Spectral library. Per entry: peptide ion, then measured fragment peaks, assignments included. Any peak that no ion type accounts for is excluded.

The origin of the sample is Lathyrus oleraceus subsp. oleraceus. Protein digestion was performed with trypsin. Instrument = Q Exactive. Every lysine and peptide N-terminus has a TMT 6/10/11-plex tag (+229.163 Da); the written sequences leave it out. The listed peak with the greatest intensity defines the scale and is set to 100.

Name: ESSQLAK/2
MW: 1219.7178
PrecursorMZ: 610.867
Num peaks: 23
230.170 93 intact tag
303.129 2 SSQ internal
331.217 19 a1
359.212 22 b1
376.275 27 y1
418.250 6 a2
446.245 14 b2
447.313 23 y2
505.282 6 a3
515.268 3 b3-H2O
533.277 13 b3
560.397 12 y3
633.340 15 a4
643.324 6 b4-H2O
661.335 42 b4
671.429 3 y4-NH3
688.455 5 y4
746.424 9 a5
774.419 25 b5
817.464 2 a6
845.453 11 b6
862.522 11 y6
1220.724 100 p
How sure: confident

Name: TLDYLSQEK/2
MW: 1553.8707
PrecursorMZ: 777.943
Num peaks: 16
230.170 100 intact tag
303.223 8 a1
331.217 19 b1
376.275 29 y1
444.300 3 b2
505.318 9 y2
559.328 48 b3
633.377 4 y3
694.398 5 a4
720.407 5 y4
722.391 14 b4
833.492 4 y5
922.512 5 b6
996.555 5 y6
1032.563 4 b7-H2O
1050.574 4 b7
How sure: confident

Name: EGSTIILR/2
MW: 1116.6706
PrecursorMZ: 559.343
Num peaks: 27
112.087 6 imm. R-NH3
158.092 12 y1-NH3
175.119 72 y1
230.170 63 intact tag
271.176 13 y2-NH3
288.203 5 y2
331.217 12 a1
359.192 4 GSTI internal
359.212 12 b1
384.260 4 y3-NH3
401.286 4 y3
416.234 7 b2
475.271 5 a3
485.255 3 b3-H2O
503.265 18 b3
514.371 4 y4
576.319 17 a4
586.303 24 b4-H2O
604.313 90 b4
615.417 3 y5
689.403 29 a5
699.387 17 b5-H2O
717.397 68 b5
759.471 27 y7
802.484 4 a6
830.482 27 b6
1117.676 100 p
How sure: confident

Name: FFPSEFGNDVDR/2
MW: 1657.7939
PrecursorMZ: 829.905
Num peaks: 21
112.087 3 imm. R-NH3
120.081 16 imm. F
175.119 46 y1
230.170 100 intact tag
273.120 8 y2-NH3
290.146 5 y2
296.124 5 PSE-H2O internal
314.134 7 PSE internal
349.243 28 a1
372.188 3 y3-NH3
377.238 38 b1
389.214 19 y3
434.168 4 FGND internal
461.202 3 FPSE internal
496.313 14 a2
524.308 13 b2
822.376 8 y7
837.434 7 b5
951.415 4 y8
1135.502 10 y10
1282.572 4 y11
How sure: confident